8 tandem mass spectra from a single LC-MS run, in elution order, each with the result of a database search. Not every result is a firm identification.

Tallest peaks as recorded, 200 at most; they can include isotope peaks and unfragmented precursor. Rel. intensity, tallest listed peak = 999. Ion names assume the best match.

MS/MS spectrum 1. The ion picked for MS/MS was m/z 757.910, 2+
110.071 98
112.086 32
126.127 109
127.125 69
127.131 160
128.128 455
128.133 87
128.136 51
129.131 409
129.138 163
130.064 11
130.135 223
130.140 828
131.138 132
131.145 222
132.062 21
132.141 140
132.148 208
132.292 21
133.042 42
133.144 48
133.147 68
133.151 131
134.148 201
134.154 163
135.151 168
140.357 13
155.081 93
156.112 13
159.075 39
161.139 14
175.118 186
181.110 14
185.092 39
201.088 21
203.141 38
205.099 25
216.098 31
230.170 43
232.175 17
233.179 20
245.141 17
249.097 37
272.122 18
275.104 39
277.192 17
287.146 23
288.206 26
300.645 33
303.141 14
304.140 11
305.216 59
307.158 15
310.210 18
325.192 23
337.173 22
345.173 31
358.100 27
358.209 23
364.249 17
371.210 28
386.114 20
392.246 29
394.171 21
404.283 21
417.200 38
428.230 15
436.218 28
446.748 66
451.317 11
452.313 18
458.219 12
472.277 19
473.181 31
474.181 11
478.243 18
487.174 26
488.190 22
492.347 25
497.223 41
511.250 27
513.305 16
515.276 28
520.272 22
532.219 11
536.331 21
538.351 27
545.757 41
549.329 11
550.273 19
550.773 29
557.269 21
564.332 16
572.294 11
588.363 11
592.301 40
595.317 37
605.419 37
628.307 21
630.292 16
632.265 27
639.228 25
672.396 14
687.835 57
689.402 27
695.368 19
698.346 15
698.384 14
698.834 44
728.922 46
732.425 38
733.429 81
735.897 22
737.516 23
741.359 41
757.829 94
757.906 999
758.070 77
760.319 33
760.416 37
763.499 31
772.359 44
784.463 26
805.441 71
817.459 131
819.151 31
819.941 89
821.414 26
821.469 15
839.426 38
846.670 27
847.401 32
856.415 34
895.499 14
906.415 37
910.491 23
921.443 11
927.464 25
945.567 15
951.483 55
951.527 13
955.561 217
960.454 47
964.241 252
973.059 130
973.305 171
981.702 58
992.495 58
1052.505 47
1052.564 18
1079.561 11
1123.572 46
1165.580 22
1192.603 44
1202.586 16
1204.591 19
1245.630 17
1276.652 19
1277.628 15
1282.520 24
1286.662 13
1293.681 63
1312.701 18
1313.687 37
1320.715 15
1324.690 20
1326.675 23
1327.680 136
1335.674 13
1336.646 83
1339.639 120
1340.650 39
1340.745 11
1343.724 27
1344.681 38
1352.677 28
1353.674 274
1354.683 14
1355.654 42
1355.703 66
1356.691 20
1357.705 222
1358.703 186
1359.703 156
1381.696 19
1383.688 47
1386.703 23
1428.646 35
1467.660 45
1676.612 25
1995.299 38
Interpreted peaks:
175.118: y1
288.206: y2
733.429: y7
951.483: y9
1123.572: y11
392.246: b1
564.332: b3
695.368: b4
839.426: b6
358.209: y3-NH3
821.414: b6-H2O
364.249: a1
536.331: a3
757.906: precursor^2+
112.086: imm. R-NH3
305.216: whole tag
126.127: tag reporter
127.125: tag reporter
127.131: tag reporter
128.128: tag reporter
128.133: tag reporter
128.136: tag reporter
129.131: tag reporter
129.138: tag reporter
130.135: tag reporter
130.140: tag reporter
131.138: tag reporter
131.145: tag reporter
132.141: tag reporter
132.148: tag reporter
133.144: tag reporter
133.147: tag reporter
133.151: tag reporter
134.148: tag reporter
134.154: tag reporter
135.151: tag reporter
Plausible peptides: {"(+304.21)-SATMSGVTTSLR": "80%"}
Measured neutral mass: 1513.805 Da

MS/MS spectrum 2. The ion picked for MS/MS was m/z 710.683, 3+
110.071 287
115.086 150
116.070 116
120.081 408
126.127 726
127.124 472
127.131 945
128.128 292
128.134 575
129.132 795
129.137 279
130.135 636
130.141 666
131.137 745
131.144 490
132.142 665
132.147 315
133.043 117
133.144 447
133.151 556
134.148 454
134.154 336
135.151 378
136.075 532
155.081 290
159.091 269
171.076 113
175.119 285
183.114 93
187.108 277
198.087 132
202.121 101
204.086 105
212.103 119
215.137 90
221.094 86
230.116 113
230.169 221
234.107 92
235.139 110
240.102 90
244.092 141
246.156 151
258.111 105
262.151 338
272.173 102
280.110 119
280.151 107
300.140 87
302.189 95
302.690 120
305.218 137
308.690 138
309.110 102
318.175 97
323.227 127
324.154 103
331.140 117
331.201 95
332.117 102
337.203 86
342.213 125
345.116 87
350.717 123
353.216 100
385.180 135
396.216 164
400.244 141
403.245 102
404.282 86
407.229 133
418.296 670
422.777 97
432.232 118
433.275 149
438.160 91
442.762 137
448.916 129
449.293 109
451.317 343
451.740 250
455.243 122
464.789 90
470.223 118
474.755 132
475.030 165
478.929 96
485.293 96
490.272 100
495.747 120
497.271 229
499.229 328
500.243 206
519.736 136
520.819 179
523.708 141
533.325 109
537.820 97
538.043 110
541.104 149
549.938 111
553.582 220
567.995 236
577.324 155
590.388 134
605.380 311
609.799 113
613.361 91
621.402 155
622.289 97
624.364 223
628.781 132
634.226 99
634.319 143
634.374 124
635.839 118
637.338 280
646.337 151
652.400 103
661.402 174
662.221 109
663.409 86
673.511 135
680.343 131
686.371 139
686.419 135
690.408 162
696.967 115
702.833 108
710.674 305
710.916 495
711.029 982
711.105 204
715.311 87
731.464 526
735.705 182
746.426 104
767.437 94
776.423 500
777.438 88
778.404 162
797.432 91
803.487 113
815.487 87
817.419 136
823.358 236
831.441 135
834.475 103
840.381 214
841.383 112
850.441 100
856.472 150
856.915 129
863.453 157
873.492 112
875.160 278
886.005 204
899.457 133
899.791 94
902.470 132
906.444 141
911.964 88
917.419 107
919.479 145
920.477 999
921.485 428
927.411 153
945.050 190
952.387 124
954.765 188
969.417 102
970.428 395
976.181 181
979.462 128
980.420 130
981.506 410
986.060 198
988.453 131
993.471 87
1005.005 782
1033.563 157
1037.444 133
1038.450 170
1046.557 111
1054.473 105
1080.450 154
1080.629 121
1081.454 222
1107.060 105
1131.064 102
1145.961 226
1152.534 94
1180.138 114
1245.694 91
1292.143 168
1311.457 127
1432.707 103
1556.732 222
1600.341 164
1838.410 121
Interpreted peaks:
175.119: y1
262.151: y2
680.343: y5
840.381: y6
969.417: y7
418.296: b1
661.402: b3
776.423: b4
863.453: b5
920.477: b6
1033.563: b7
823.358: y6-NH3
952.387: y7-NH3
1080.450: y8-NH3
902.470: b6-H2O
1432.707: b10-H2O
120.081: imm. F
133.043: imm. C(cam)
159.091: imm. W
126.127: tag reporter
127.124: tag reporter
127.131: tag reporter
128.128: tag reporter
128.134: tag reporter
129.132: tag reporter
129.137: tag reporter
130.135: tag reporter
130.141: tag reporter
131.137: tag reporter
131.144: tag reporter
132.142: tag reporter
132.147: tag reporter
133.144: tag reporter
133.151: tag reporter
134.148: tag reporter
134.154: tag reporter
135.151: tag reporter
841.383: y6 M+1
921.485: b6 M+1
Plausible peptides: {"(+304.21)-LWGDSGIQEC(+57.02)FNR(+0.98)SR": "85%", "(+304.21)-LWGDSGIQEC(+57.02)FN(+0.98)RSR": "15%"}
The doubt is over which residue is modified.
Measured neutral mass: 2129.027 Da

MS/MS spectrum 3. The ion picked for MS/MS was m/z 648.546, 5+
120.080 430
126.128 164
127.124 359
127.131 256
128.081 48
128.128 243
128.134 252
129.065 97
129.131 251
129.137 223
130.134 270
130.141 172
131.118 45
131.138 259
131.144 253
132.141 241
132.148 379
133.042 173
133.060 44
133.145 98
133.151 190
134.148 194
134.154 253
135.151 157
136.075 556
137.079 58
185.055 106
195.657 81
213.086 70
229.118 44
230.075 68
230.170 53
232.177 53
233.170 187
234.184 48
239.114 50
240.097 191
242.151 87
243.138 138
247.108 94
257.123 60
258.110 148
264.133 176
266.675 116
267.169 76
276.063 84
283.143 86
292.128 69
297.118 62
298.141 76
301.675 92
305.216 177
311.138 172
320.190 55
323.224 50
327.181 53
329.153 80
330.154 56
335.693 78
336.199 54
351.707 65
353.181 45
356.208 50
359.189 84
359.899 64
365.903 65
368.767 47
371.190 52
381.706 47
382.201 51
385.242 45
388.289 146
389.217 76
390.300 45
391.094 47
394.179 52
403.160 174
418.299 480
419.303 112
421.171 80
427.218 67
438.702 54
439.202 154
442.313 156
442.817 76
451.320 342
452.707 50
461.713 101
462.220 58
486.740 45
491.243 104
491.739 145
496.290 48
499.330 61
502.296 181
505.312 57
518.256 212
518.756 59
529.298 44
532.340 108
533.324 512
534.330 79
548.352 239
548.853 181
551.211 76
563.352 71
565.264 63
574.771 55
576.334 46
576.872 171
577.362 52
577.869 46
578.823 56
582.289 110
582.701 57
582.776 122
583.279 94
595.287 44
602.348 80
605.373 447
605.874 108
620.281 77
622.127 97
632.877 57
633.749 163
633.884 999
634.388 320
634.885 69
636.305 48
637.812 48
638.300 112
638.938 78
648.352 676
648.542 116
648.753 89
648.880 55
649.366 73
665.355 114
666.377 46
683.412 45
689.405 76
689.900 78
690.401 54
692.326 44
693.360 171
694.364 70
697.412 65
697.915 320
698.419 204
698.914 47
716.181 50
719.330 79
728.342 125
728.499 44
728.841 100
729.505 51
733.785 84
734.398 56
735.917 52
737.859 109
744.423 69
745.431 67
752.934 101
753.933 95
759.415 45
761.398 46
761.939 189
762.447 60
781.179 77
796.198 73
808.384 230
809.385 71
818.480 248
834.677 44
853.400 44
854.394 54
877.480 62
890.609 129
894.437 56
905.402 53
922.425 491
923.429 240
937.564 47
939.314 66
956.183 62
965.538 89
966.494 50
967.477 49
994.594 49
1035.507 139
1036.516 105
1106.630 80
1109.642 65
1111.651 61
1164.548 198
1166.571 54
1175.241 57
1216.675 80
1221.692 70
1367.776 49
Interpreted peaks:
451.320: y1
442.313: y2^2+
548.352: y4^2+
365.903: y4^3+
576.872: y5^2+
605.373: y6^2+
633.884: y7^2+
697.915: y8^2+
761.939: y9^2+
818.480: y10^2+
418.299: b1
533.324: b2
693.360: b3
808.384: b4
922.425: b5
1035.507: b6
1164.548: b7
689.405: y8-NH3^2+
752.934: y9-H2O^2+
905.402: b5-NH3
390.300: a1
665.355: a3
213.086: int PD
230.075: int DN
240.097: int EQ-H2O
242.151: int IQ
257.123: int QQ
258.110: int EQ
264.133: int QY-CO
276.063: int DC(+57.02)
283.143: int YF-CO
292.128: int QY
311.138: int YF
353.181: int LEQ-H2O
371.190: int LEQ
389.217: int FIQ
391.094: int DC(+57.02)D
403.160: int EQY-H2O
421.171: int EQY
120.080: imm. F
133.042: imm. C(cam)
136.075: imm. Y
305.216: whole tag
126.128: tag reporter
127.124: tag reporter
127.131: tag reporter
128.128: tag reporter
128.134: tag reporter
129.131: tag reporter
129.137: tag reporter
130.134: tag reporter
130.141: tag reporter
131.138: tag reporter
131.144: tag reporter
132.141: tag reporter
132.148: tag reporter
133.145: tag reporter
133.151: tag reporter
134.148: tag reporter
134.154: tag reporter
135.151: tag reporter
137.079: imm. Y M+1
419.303: b1 M+1
442.817: y2^2+ M+1
534.330: b2 M+1
548.853: y4^2+ M+1
605.874: y6^2+ M+1
634.388: y7^2+ M+1
634.885: y7^2+ M+2
694.364: b3 M+1
698.419: y8^2+ M+1
698.914: y8^2+ M+2
762.447: y9^2+ M+1
809.385: b4 M+1
923.429: b5 M+1
1036.516: b6 M+1
Plausible peptides: {"(+304.21)-IDC(+57.02)DNLEQYFIQQGGGPDK(+304.21)K(+304.21) selected as M+1": "99%"}
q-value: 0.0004
Measured neutral mass: 3237.694 Da (M+1 peak)

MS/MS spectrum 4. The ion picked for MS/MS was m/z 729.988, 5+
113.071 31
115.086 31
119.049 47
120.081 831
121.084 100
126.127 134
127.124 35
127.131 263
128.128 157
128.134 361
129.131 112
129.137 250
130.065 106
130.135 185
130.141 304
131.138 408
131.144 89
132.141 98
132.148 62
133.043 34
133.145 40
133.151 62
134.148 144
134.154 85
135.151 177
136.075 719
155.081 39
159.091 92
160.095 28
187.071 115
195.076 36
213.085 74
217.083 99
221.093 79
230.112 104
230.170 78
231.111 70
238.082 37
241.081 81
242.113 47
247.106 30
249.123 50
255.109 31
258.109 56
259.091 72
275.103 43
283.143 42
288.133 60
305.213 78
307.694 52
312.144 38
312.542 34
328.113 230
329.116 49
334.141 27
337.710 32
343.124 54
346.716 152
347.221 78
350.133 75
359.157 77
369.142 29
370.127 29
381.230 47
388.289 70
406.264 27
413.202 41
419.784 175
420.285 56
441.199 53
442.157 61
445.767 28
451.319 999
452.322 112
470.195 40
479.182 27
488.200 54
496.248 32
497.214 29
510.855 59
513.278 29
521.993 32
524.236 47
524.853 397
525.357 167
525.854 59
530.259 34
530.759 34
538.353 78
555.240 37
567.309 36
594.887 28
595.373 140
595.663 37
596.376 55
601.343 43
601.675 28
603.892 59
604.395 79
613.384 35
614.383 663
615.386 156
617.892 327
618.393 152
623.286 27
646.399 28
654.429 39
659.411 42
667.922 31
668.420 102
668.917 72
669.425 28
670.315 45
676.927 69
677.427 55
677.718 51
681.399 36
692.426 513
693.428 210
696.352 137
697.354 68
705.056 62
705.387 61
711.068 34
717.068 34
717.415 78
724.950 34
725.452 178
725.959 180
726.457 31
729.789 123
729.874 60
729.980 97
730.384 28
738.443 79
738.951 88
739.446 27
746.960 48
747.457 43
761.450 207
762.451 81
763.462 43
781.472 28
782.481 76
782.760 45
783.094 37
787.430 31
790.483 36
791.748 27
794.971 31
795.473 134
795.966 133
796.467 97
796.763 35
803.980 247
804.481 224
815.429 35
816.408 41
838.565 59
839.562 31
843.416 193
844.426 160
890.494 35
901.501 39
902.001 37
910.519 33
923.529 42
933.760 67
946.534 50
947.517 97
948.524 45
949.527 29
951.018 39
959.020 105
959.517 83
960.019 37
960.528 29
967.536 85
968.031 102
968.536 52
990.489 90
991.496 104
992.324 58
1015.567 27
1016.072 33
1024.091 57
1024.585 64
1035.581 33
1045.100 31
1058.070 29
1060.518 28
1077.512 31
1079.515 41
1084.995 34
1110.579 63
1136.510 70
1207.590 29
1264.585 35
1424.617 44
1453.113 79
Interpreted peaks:
451.319: y1
614.383: y2
307.694: y2^2+
761.450: y3
381.230: y3^2+
890.494: y4
947.517: y5
1110.579: y6
406.264: b1
838.565: b2
419.784: b2^2+
524.853: b4^2+
617.892: b5^2+
668.420: b6^2+
803.980: b8^2+
967.536: b11^2+
596.376: y2-H2O
659.411: b6-H2O^2+
794.971: b8-H2O^2+
795.473: b8-NH3^2+
901.501: b10-NH3^2+
959.020: b11-NH3^2+
1015.567: b12-NH3^2+
187.071: int GE
213.085: int N(+0.98)P
221.093: int YG
230.112: int TQ
241.081: int EE-H2O
258.109: int QE
259.091: int EE
288.133: int WT
328.113: int N(+0.98)PD
334.141: int GEF
350.133: int EYG
359.157: int TQE
441.199: int PDDI
488.200: int TQEE
120.081: imm. F
136.075: imm. Y
159.091: imm. W
305.213: whole tag
126.127: tag reporter
127.124: tag reporter
127.131: tag reporter
128.128: tag reporter
128.134: tag reporter
129.131: tag reporter
129.137: tag reporter
130.135: tag reporter
130.141: tag reporter
131.138: tag reporter
131.144: tag reporter
132.141: tag reporter
132.148: tag reporter
133.145: tag reporter
133.151: tag reporter
134.148: tag reporter
134.154: tag reporter
135.151: tag reporter
121.084: imm. F M+1
160.095: imm. W M+1
329.116: int N(+0.98)PD M+1
420.285: b2^2+ M+1
452.322: y1 M+1
525.357: b4^2+ M+1
615.386: y2 M+1
618.393: b5^2+ M+1
668.917: b6^2+ M+1
669.425: b6^2+ M+2
762.451: y3 M+1
763.462: y3 M+2
804.481: b8^2+ M+1
839.562: b2 M+1
902.001: b10-NH3^2+ M+1
948.524: y5 M+1
949.527: y5 M+2
959.517: b11-NH3^2+ M+1
960.019: b11-NH3^2+ M+2
960.528: b11-NH3^2+ M+3
968.031: b11^2+ M+1
968.536: b11^2+ M+2
1016.072: b12-NH3^2+ M+1
Plausible peptides: {"(+304.21)-TK(+304.21)PIWTRN(+0.98)PDDITQEEYGEFYK(+304.21) selected as M+2": "90%"}
Measured neutral mass: 3644.904 Da (M+2 peak)

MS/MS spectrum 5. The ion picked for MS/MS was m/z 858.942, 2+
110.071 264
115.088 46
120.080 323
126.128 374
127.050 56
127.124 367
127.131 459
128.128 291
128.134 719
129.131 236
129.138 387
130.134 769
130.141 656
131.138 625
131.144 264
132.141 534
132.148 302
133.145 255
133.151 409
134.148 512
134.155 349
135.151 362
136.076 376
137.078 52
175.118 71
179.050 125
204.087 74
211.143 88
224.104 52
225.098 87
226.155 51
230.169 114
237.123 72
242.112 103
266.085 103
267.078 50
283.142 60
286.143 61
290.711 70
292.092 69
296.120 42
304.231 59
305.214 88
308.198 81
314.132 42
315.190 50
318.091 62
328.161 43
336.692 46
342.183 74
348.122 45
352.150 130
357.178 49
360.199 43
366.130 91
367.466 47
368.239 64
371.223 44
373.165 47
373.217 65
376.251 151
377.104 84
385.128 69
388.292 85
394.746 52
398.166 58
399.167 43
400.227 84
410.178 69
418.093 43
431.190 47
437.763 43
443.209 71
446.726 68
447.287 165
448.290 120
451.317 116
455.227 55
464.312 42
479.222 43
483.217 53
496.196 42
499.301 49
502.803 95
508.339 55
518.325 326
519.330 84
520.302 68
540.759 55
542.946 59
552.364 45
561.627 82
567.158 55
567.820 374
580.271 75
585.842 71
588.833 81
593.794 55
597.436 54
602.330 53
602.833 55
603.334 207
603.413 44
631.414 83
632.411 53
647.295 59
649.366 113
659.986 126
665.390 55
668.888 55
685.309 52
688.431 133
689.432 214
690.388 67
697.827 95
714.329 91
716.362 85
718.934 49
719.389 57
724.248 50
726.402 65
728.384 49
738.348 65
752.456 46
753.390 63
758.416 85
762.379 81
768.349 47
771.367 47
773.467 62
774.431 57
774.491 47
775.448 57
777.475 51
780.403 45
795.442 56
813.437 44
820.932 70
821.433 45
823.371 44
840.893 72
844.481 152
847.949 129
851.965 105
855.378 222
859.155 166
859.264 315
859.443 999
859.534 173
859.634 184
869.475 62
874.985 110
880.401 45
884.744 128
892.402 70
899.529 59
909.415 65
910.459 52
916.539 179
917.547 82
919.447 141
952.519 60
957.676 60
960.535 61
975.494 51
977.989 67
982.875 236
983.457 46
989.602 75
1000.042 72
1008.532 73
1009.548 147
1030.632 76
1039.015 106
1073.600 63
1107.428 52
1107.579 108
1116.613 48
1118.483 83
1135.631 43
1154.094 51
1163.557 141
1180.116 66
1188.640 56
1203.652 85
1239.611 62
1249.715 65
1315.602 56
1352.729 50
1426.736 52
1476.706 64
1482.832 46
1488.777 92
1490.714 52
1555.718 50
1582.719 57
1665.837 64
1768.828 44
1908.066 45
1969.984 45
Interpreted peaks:
179.050: y1
266.085: y2
376.251: b1
447.287: b2
518.325: b3
631.414: b4
688.431: b5
916.539: b7
603.413: a4
136.076: imm. Y
305.214: whole tag
126.128: tag reporter
127.124: tag reporter
127.131: tag reporter
128.128: tag reporter
128.134: tag reporter
129.131: tag reporter
129.138: tag reporter
130.134: tag reporter
130.141: tag reporter
131.138: tag reporter
131.144: tag reporter
132.141: tag reporter
132.148: tag reporter
133.145: tag reporter
133.151: tag reporter
134.148: tag reporter
134.155: tag reporter
135.151: tag reporter
137.078: imm. Y M+1
519.330: b3 M+1
917.547: b7 M+1
Plausible peptides: {"(+304.21)-AAAIGIDLGTTYSC(+57.02)": "99%"}
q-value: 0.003
Measured neutral mass: 1715.869 Da

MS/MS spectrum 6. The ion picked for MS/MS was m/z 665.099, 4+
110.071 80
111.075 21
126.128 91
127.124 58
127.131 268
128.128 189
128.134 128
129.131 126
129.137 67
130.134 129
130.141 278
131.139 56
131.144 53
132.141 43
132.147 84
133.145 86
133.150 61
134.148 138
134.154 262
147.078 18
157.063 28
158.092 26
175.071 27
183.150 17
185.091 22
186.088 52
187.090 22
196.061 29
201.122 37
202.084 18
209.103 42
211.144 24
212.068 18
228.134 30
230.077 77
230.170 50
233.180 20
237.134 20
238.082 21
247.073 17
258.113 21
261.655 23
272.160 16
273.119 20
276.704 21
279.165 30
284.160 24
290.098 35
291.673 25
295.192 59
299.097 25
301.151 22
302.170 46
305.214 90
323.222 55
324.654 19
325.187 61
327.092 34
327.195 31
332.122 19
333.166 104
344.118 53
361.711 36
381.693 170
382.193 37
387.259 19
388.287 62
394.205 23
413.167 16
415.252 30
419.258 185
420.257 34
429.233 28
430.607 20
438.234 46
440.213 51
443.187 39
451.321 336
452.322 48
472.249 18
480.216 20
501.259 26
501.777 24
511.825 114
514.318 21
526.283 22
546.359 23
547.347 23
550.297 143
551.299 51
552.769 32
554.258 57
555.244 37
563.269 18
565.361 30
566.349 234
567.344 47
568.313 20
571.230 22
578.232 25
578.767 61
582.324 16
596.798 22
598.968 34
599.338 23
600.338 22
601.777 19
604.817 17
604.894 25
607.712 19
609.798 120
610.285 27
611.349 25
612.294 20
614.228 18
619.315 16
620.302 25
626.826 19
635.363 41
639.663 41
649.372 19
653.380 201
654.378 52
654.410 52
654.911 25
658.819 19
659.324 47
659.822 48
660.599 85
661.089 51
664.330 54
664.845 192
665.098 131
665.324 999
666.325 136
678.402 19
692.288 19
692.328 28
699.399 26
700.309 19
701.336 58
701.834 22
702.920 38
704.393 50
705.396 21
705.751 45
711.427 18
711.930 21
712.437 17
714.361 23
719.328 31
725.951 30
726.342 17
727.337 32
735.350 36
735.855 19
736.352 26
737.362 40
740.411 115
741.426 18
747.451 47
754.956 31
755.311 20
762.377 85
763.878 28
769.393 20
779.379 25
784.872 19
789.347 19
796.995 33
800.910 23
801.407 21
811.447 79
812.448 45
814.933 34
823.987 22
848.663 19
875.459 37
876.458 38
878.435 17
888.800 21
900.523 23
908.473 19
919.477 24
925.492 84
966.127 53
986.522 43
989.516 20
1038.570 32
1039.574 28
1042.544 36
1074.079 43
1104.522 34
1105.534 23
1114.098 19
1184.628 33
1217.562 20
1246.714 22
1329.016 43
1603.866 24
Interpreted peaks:
451.321: y1
566.349: y2
653.380: y3
327.195: y3^2+
740.411: y4
811.447: y5
925.492: y6
1038.570: y7
419.258: b1
550.297: b2
762.377: b4
875.459: b5
989.516: b6
1104.522: b7
635.363: y3-H2O
908.473: y6-NH3
660.599: precursor-NH3^4+
664.845: precursor^4+
273.119: int NAS
284.160: int TSL-H2O
290.098: int SSD
302.170: int TSL
325.187: int PLN
344.118: int NDN
415.252: int TSLL
440.213: int DPLN
443.187: int NDNV
554.258: int PLNDN
305.214: whole tag
126.128: tag reporter
127.124: tag reporter
127.131: tag reporter
128.128: tag reporter
128.134: tag reporter
129.131: tag reporter
129.137: tag reporter
130.134: tag reporter
130.141: tag reporter
131.139: tag reporter
131.144: tag reporter
132.141: tag reporter
132.147: tag reporter
133.145: tag reporter
133.150: tag reporter
134.148: tag reporter
134.154: tag reporter
420.257: b1 M+1
452.322: y1 M+1
551.299: b2 M+1
654.378: y3 M+1
665.098: precursor^4+ M+1
812.448: y5 M+1
876.458: b5 M+1
1039.574: y7 M+1
1105.534: b7 M+1
Plausible peptides: {"(+304.21)-NMDPLNDNVTSLLNASSDK(+304.21) selected as M+1": "99%"}
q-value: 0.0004
Measured neutral mass: 2656.367 Da (M+1 peak)

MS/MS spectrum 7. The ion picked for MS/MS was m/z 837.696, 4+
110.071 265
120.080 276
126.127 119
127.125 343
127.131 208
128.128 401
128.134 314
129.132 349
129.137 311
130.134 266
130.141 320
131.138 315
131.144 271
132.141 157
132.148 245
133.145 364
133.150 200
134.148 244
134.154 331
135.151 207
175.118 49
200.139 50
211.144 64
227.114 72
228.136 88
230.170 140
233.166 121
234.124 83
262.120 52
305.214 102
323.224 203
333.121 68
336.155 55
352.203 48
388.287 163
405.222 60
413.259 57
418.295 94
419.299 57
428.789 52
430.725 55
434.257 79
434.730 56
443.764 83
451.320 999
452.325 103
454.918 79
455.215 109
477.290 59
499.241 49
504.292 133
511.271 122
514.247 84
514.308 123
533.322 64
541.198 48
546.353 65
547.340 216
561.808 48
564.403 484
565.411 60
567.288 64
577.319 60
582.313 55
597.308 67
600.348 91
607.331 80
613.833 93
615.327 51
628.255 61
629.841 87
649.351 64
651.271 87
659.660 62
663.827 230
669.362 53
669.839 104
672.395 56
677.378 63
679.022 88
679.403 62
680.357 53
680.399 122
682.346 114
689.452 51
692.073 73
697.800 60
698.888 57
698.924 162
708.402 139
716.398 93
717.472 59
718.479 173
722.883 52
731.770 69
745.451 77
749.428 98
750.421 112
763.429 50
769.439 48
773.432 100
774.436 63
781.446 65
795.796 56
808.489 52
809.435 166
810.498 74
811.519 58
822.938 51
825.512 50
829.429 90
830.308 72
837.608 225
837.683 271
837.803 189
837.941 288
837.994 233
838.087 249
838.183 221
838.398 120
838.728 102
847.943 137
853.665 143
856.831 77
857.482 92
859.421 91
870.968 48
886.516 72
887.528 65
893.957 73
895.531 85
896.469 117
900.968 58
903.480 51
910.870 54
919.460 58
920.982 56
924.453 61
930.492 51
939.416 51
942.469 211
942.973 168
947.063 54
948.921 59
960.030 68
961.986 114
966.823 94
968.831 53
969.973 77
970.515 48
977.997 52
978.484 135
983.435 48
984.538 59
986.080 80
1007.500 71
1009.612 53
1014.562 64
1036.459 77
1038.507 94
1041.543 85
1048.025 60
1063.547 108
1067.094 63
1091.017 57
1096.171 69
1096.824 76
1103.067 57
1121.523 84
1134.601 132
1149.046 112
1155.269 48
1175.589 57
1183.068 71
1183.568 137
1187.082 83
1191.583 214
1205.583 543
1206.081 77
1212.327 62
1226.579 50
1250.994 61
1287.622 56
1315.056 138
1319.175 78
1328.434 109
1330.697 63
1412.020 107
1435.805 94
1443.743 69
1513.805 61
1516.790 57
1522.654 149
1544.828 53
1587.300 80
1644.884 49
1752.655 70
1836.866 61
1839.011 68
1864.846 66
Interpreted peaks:
451.320: y1
564.403: y2
825.512: y4
413.259: y4^2+
418.295: b1
547.340: b2
773.432: b4
886.516: b5
1443.743: b11
1544.828: b12
942.469: b15^2+
977.997: b16^2+
1149.046: b20^2+
1205.583: b21^2+
808.489: y4-NH3
893.957: y14-NH3^2+
455.215: int PELD
110.071: imm. H
120.080: imm. F
305.214: whole tag
126.127: tag reporter
127.125: tag reporter
127.131: tag reporter
128.128: tag reporter
128.134: tag reporter
129.132: tag reporter
129.137: tag reporter
130.134: tag reporter
130.141: tag reporter
131.138: tag reporter
131.144: tag reporter
132.141: tag reporter
132.148: tag reporter
133.145: tag reporter
133.150: tag reporter
134.148: tag reporter
134.154: tag reporter
135.151: tag reporter
419.299: b1 M+1
452.325: y1 M+1
565.411: y2 M+1
774.436: b4 M+1
942.973: b15^2+ M+1
1206.081: b21^2+ M+1
Plausible peptides: {"(+304.21)-IEPELDGSAQVTSHDASTN(-17.03)GLINFIK(+304.21)": "30%"}
Measured neutral mass: 3346.755 Da

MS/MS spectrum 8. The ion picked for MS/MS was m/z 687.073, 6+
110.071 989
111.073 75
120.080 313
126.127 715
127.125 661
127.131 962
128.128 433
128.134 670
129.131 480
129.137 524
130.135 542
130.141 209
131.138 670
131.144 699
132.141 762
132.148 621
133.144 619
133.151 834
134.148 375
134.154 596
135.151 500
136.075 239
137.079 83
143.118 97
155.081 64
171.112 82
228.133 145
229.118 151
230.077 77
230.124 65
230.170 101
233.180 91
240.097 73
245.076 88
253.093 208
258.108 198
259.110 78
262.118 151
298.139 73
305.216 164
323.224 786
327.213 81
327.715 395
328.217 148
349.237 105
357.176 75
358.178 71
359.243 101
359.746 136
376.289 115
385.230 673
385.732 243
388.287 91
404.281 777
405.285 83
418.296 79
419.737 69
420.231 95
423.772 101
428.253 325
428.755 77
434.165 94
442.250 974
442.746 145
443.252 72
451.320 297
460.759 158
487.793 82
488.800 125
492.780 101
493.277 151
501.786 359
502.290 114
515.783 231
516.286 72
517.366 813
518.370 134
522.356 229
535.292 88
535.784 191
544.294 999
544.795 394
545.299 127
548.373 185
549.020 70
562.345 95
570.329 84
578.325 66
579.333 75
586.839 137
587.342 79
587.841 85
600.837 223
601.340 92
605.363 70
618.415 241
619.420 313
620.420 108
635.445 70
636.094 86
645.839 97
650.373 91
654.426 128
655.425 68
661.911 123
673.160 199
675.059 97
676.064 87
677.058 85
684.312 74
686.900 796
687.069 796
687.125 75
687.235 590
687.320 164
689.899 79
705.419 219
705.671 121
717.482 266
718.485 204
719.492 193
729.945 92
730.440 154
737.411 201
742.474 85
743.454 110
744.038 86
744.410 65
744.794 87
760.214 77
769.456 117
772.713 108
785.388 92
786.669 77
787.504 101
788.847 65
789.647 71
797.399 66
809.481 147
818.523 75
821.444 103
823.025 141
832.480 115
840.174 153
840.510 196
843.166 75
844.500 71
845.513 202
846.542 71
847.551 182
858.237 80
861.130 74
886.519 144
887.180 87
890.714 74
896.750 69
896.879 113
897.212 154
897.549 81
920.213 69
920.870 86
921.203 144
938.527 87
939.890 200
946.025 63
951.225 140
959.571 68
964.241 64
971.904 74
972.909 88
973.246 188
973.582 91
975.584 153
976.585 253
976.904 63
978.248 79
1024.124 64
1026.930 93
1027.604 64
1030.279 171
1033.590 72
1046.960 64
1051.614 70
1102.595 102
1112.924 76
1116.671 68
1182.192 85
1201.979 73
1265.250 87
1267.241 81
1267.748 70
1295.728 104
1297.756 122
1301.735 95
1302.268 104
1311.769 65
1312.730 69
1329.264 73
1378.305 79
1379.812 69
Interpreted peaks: nothing assigned
Plausible peptides: none found
Measured neutral mass: 4116.394 Da

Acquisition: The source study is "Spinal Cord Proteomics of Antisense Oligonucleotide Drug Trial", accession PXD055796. The sample derives from Homo sapiens. Conditions of this sample: run type: fraction series; material: spinal cord tissue; extract: high-pH reversed-phase peptide fraction; fraction: 86. The proteins were cleaved with trypsin. The measurements used Orbitrap Astral as the mass spectrometer and HCD for fragmentation.